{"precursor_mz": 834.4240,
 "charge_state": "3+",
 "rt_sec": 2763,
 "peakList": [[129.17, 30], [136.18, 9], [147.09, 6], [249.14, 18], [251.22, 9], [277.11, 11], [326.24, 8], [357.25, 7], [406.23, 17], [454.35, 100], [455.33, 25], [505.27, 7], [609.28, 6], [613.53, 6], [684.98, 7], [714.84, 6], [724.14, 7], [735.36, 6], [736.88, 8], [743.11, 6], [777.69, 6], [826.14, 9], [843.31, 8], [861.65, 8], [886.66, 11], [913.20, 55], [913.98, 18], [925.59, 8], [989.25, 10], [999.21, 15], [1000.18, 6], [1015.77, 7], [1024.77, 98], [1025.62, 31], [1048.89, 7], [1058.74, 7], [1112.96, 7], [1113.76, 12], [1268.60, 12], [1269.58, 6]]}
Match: YIEVFKSSQEEVRSYSDPPLK - 90%
Theoretical neutral mass: 2500.2486 Da
Matched intensity: 57%
Bonds covered: 8 of 20
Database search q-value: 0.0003
Protein's organism: Mus musculus
Precursor neutral mass: 2500.250 Da
Peak assignments: y1-18 129.17; imm. Y 136.18; y1 147.09; a2 249.14; b2 277.11; y3 357.25; b3 406.23; y4 454.35; y4 13C 455.33; b4 505.27; y15^2+ 861.65; y16^2+ 925.59; y17^2+ 999.21; b17^2+ 1024.77; y18^2+ 1048.89

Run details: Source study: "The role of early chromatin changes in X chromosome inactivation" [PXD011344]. Organism: Mus musculus. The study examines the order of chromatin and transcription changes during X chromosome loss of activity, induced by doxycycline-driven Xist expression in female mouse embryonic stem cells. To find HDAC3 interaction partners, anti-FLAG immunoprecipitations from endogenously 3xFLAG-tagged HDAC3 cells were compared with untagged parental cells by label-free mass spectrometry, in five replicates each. The sample: strain: TX1072 female embryonic stem cell line or derived clone; material: embryonic stem cell nuclear extract; extract: anti-FLAG immunoprecipitation, on-bead digest. Digested with trypsin. MS instrument: Orbitrap Fusion | fragmentation: HCD. Fragment masses are of low resolution, good to about 0.5 m/z.